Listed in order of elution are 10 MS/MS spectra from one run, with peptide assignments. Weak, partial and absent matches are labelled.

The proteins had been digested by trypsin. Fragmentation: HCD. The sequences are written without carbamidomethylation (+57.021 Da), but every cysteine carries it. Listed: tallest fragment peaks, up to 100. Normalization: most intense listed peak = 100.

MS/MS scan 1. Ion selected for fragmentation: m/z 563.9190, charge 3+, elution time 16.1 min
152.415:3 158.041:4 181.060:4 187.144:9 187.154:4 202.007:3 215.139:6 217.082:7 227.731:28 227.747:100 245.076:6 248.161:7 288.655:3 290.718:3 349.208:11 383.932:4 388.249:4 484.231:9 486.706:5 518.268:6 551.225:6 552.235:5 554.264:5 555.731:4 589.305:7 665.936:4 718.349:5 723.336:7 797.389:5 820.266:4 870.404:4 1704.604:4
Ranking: {"DEGSRDPSQEAGTQGR": 0.90}
Marked peaks: 518.268 = y5, 589.305 = y6, 718.349 = y7, 723.336 = y14^2, 245.076 = b2, 486.706 = b9^2, 551.225 = b10^2, 217.082 = a2

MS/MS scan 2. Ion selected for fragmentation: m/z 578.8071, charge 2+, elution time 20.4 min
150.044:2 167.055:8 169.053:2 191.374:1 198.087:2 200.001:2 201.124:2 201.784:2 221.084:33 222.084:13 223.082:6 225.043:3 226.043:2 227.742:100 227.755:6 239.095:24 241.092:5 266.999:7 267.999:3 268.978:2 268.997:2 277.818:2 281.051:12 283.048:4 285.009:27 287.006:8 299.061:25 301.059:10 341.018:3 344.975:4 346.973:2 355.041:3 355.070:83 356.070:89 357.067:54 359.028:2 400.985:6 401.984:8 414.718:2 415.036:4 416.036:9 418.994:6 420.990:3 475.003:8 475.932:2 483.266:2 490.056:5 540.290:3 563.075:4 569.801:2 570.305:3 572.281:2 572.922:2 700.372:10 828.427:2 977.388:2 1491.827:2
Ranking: {"QSIQPGSAVNR": 0.60, "another sequence or form": 0.40}
Marked peaks: 700.372 = y7, 828.427 = y8, 414.718 = y8^2, 198.087 = b2-18, 569.801 = p-18^2, 570.305 = p-18^2+i

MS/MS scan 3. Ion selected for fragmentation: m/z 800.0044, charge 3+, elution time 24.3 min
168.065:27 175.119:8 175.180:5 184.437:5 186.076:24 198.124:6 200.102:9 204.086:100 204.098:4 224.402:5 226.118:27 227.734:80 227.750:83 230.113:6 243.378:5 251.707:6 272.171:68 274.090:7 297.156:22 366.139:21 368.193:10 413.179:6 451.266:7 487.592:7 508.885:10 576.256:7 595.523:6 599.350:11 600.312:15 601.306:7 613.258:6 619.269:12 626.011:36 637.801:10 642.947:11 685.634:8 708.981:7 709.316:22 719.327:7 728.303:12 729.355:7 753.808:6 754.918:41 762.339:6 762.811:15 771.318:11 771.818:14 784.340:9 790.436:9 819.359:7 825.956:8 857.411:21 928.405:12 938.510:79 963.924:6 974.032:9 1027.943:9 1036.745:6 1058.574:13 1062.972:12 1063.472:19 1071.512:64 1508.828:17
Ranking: {"GATGGSSSSGSGAGSCCLGAEGGVDPR": 0.90}
Marked peaks: 175.119 = y1, 272.171 = y2, 600.312 = y6, 729.355 = y7, 857.411 = y9, 1027.943 = y22^2, 230.113 = b3, 413.179 = b6-18

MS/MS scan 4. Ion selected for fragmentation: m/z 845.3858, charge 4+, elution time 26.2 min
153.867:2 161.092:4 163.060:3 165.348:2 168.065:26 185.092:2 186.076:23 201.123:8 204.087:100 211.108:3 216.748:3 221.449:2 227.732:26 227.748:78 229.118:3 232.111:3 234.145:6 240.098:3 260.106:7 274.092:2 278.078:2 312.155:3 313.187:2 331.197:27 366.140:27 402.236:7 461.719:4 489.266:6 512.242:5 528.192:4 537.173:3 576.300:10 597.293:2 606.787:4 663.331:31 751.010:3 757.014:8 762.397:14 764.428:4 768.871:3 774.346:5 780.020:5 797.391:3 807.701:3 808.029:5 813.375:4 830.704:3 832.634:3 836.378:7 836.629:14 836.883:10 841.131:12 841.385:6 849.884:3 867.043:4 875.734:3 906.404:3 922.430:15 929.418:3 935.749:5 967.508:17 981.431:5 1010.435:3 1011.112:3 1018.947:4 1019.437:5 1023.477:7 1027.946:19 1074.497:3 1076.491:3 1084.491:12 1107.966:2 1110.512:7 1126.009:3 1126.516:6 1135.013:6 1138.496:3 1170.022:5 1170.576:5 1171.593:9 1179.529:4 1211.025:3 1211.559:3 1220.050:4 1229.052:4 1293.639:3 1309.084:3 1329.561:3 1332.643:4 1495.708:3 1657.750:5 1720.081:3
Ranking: {"EVTSAHTAEETTGSNHSSLDLTSTCVSSSAPSK": 0.90}
Marked peaks: 234.145 = y2, 331.197 = y3, 402.236 = y4, 489.266 = y5, 576.300 = y6, 663.331 = y7, 762.397 = y8, 922.430 = y9, 461.719 = y9^2, 1023.477 = y10, 512.242 = y10^2, 1110.512 = y11, 1211.559 = y12, 229.118 = b2, 1027.946 = b20^2, 1084.491 = b21^2, 1135.013 = b22^2, 757.014 = b22^3, 1229.052 = b24^2, 313.187 = y3-18, 211.108 = b2-18, 312.155 = b3-18, 1138.496 = b11-18, 1018.947 = b20-18^2, 1019.437 = b20-17^2, 1126.009 = b22-18^2, 1170.022 = b23-17^2, 1220.050 = b24-18^2, 201.123 = a2, 841.131 = p-17^4, 841.385 = p-17^4+i, 1126.516 = b22-18^2+i

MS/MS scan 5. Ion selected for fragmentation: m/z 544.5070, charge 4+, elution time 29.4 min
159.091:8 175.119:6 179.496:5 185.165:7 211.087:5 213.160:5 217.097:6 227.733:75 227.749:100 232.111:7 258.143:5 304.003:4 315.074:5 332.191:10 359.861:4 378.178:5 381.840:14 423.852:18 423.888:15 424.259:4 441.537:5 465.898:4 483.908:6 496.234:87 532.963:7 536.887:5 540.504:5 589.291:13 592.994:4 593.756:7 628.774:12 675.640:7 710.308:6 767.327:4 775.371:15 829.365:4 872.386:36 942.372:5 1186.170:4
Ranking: {"VICVGLNYADHCQEQNVR": 0.90}
Marked peaks: 175.119 = y1, 628.774 = y10^2, 710.308 = y11^2, 767.327 = y12^2, 213.160 = b2, 185.165 = a2

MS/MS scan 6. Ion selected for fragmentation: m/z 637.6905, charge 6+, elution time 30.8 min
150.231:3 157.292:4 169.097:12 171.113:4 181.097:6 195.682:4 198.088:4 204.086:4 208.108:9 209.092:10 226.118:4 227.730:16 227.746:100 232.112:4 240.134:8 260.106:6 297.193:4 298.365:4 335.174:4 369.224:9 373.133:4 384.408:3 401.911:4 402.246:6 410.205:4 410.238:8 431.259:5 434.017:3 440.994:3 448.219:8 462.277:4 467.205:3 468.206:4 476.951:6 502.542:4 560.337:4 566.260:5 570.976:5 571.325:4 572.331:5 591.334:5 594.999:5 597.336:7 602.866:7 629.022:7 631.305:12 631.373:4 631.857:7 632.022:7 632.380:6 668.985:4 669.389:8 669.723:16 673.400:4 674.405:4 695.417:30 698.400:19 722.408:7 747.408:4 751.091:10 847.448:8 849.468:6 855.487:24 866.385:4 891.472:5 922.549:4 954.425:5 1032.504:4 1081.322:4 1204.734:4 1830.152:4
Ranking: {"QPPAALIKPASSPPSQSASPAKPPSPGAPALQVPTKPPR": 0.90}
Marked peaks: 369.224 = y3, 695.417 = y6, 922.549 = y8, 401.911 = y11^3, 476.951 = y14^3, 855.487 = y17^2, 669.389 = y20^3, 698.400 = y21^3, 751.091 = y23^3, 226.118 = b2, 208.108 = b2-18, 209.092 = b2-17, 448.219 = b5-17, 673.400 = b7-18, 572.331 = b12-18^2, 240.134 = internal PAA, 297.193 = internal KPA, 410.205 = internal PPSQ, 410.238 = internal KPPS, 402.246 = y11^3+i, 669.723 = y20^3+i

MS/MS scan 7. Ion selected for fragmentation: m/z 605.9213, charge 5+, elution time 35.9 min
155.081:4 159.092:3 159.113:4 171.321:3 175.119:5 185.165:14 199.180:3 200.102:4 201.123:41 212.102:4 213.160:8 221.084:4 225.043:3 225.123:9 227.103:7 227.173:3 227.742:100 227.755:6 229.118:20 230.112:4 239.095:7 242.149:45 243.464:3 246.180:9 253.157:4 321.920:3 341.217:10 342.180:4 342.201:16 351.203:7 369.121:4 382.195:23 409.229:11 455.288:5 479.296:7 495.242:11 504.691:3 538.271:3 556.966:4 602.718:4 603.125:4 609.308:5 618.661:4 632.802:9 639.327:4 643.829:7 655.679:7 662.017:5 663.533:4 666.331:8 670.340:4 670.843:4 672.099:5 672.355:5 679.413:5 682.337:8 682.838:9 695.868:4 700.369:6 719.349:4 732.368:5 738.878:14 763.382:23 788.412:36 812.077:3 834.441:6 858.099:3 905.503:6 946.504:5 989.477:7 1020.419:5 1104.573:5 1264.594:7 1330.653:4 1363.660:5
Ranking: {"DILITQMGTAQSVSLKPGPVPEPGAEPHR": 0.90}
Marked peaks: 175.119 = y1, 409.229 = y3, 538.271 = y4, 609.308 = y5, 666.331 = y6, 763.382 = y7, 382.195 = y7^2, 989.477 = y9, 495.242 = y9^2, 670.340 = y13^2, 834.441 = y16^2, 618.661 = y18^3, 229.118 = b2, 342.201 = b3, 455.288 = b4, 201.123 = a2, 212.102 = internal GTA-18, 230.112 = internal GTA, 351.203 = internal PGPV, 670.843 = y13^2+i
Further peaks fit a co-eluting peptide: LQVIVCSATLHSFDVK, charge 3, m/z 606.33; its peaks: 242.149 = b2, 246.180 = y2, 341.217 = b3, 732.368 = y6, 1264.594 = y11, 1363.660 = y12

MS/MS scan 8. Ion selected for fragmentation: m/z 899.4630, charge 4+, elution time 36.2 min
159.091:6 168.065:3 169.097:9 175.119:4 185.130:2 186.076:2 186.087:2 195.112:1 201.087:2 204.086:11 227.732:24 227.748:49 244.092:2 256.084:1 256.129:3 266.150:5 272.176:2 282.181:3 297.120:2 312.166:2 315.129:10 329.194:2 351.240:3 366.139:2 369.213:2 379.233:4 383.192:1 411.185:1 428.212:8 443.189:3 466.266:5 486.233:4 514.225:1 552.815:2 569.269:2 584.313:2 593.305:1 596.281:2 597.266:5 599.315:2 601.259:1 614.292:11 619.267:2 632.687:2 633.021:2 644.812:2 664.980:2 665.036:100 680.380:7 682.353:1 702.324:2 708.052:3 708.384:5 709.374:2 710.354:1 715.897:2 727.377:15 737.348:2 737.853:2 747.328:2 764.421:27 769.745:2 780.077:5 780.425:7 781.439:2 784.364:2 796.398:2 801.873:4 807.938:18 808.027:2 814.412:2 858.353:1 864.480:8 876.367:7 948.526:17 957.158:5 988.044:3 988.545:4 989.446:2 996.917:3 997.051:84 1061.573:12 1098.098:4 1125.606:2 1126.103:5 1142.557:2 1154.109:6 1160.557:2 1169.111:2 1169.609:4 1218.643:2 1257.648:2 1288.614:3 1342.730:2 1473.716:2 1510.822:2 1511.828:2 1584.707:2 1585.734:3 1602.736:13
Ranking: {"QDALWISTSSAGAGGAEPPALSPAPASPARPVSPAPGR": 0.99}
Marked peaks: 175.119 = y1, 329.194 = y3, 584.313 = y6, 552.815 = y11^2, 680.380 = y14^2, 715.897 = y15^2, 764.421 = y16^2, 807.938 = y17^2, 864.480 = y18^2, 948.526 = y20^2, 632.687 = y20^3, 997.051 = y21^2, 665.036 = y21^3, 1061.573 = y22^2, 708.052 = y22^3, 1125.606 = y24^2, 1154.109 = y25^2, 769.745 = y25^3, 244.092 = b2, 315.129 = b3, 428.212 = b4, 614.292 = b5, 727.377 = b6, 814.412 = b7, 1160.557 = b11, 1288.614 = b13, 1602.736 = b17, 312.166 = y3-17, 1342.730 = y14-17, 1510.822 = y16-17, 988.044 = y21-18^2, 988.545 = y21-17^2, 297.120 = b3-18, 411.185 = b4-17, 596.281 = b5-18, 597.266 = b5-17, 710.354 = b6-17, 796.398 = b7-18, 1142.557 = b11-18, 169.097 = internal PA, 185.130 = internal AL, 186.087 = internal GAG, 195.112 = internal PP, 201.087 = internal AE, 256.129 = internal SPA, 266.150 = internal PPA, 282.181 = internal PAL, 369.213 = internal PALS, 379.233 = internal PPAL, 466.266 = internal PPALS, 486.233 = internal DALW, 159.091 = W immonium, 633.021 = y20^3+i, 708.384 = y22^3+i, 1126.103 = y24^2+i, 1511.828 = y16-17+i

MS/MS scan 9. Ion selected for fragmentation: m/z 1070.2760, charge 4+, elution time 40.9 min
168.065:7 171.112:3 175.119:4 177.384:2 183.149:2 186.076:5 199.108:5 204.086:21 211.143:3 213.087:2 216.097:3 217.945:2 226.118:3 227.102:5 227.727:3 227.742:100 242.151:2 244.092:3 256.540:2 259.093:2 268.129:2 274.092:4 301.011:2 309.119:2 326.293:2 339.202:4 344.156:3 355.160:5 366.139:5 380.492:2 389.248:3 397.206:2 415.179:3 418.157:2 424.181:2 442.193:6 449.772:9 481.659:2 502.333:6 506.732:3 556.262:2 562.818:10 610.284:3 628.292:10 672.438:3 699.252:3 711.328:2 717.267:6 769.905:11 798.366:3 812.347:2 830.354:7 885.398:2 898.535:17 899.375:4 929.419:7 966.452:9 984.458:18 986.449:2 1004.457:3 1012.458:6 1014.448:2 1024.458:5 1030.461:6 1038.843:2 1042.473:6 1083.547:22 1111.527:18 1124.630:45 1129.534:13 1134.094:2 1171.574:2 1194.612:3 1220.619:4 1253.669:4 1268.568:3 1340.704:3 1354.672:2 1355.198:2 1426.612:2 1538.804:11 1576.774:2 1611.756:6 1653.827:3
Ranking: {"SQQDEEIVTVPQESPTASSVPLQSSDPTSEPEPEAVLTLR": 0.90}
Marked peaks: 175.119 = y1, 389.248 = y3, 502.333 = y4, 672.438 = y6, 898.535 = y8, 449.772 = y8^2, 1124.630 = y10, 562.818 = y10^2, 1253.669 = y11, 1340.704 = y12, 1538.804 = y14, 769.905 = y14^2, 1653.827 = y15, 1083.547 = y20^2, 216.097 = b2, 344.156 = b3, 717.267 = b6, 830.354 = b7, 929.419 = b8, 1030.461 = b9, 1129.534 = b10, 699.252 = b6-18, 812.347 = b7-18, 1012.458 = b9-18, 1111.527 = b10-18, 171.112 = internal AV, 183.149 = internal PL-28, 199.108 = internal PT, 211.143 = internal PL, 213.087 = internal DP, 226.118 = internal PQ, 227.102 = internal EP, 242.151 = internal LQ, 244.092 = internal QD, 259.093 = internal EE, 339.202 = internal PLQ, 355.160 = internal PQE, 397.206 = internal PEAV, 415.179 = internal ESPT, 418.157 = internal QSSD, 442.193 = internal PQES, 628.292 = internal PLQSSD

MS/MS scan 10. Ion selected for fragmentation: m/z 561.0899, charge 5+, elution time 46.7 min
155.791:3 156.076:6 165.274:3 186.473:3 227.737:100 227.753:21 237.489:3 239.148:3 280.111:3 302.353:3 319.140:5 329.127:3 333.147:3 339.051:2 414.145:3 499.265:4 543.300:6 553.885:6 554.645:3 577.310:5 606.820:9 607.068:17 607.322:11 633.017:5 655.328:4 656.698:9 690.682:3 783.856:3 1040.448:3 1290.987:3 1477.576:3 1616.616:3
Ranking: {"EFTPCAQAAFQKVVAGVASALAHKYH": 0.90}
Marked peaks: 156.076 = y1, 319.140 = y2, 655.328 = y5, 499.265 = y9^2, 577.310 = y11^2, 633.017 = y18^3, 656.698 = y19^3